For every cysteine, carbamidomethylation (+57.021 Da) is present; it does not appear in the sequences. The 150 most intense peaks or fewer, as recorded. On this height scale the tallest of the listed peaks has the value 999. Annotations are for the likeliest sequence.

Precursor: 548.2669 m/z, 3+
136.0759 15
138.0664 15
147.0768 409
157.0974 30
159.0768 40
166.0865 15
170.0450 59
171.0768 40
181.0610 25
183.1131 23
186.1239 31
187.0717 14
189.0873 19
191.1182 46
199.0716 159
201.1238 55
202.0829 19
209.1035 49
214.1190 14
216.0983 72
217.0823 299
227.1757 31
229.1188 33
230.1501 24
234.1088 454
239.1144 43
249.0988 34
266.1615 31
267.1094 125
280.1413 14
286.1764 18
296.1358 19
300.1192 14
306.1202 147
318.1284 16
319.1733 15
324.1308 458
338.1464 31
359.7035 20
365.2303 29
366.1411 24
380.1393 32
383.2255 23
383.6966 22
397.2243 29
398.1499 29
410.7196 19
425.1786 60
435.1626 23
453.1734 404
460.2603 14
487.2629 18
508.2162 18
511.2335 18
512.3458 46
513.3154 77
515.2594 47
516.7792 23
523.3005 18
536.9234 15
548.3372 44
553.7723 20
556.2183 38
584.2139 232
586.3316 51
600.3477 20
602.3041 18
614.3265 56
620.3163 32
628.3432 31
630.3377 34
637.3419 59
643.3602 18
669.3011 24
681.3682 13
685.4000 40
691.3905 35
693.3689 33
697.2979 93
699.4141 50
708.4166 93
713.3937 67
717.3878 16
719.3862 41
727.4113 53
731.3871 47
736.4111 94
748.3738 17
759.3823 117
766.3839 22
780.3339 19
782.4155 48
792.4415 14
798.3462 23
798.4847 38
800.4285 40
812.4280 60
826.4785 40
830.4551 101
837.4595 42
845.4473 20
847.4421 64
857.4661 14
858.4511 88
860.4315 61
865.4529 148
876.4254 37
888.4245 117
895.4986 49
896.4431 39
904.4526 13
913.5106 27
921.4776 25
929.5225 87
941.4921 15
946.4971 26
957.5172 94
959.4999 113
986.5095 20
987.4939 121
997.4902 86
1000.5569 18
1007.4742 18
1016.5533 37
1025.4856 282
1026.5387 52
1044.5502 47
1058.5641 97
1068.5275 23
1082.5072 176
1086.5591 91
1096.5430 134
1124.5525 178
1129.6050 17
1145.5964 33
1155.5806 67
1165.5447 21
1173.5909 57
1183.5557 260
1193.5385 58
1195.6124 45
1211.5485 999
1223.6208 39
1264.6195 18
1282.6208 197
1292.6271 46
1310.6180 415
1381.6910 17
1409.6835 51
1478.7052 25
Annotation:
* 147.0768 = y1
* 159.0768 = a2
* 187.0717 = b2
* 201.1238 = internal EV-28
* 209.1035 = internal AH
* 216.0983 = y2-18
* 217.0823 = y2-17
* 229.1188 = internal EV
* 234.1088 = y2
* 239.1144 = internal HE-28
* 249.0988 = internal HE-18
* 267.1094 = internal HE
* 286.1764 = internal VVS
* 296.1358 = a3
* 306.1202 = b3-18
* 324.1308 = b3
* 338.1464 = internal AHE
* 380.1393 = internal HEM-18
* 398.1499 = internal HEM
* 425.1786 = a4
* 435.1626 = b4-18
* 453.1734 = b4
* 511.2335 = internal HEMI
* 515.2594 = internal TQRE
* 556.2183 = a5
* 584.2139 = b5
* 669.3011 = a6
* 697.2979 = b6
* 717.3878 = y6
* 780.3339 = b7-18
* 798.3462 = b7
* 845.4473 = y7
* 946.4971 = y8
* 1082.5072 = b9
* 1173.5909 = y10-17
* 1183.5557 = a10
* 1193.5385 = b10-18
* 1211.5485 = b10
* 1282.6208 = a11
* 1310.6180 = b11
* 1381.6910 = a12
* 1409.6835 = b12
* 1478.7052 = b13-18
Likeliest peptide: DAHEMITQREVVSQ (99%)
Modifications: none; Molecular formula: C67H111N21O25S; Theoretical neutral mass: 1641.7781 Da; Precursor mass error: +0.5 ppm; Backbone bonds with an ion: 12 of 13; Protein: Mitochondrial prohibitin complex protein 1 (phb-1, Q9BKU4); Residues: 138-151; Cleavage: one end was not made by the enzyme

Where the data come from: The material is from Caenorhabditis elegans. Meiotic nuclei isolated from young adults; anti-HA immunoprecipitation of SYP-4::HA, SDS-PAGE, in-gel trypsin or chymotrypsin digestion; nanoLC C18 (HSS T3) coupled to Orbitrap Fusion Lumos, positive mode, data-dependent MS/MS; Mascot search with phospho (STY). Experimental condition: strain: syp-4::ha(ie29); gfp::cosa-1(meIs8); genotype: HA-tagged SYP-4, GFP-tagged COSA-1; material: meiotic nuclei from germline; time: young adult (48 hours after L1); medium: peptone-enriched nematode growth medium with E. coli OP50; treatment: bait: anti-HA antibody (SYP-4::HA); extract: anti-HA immunoprecipitation, in-gel digestion. Digested with chymotrypsin.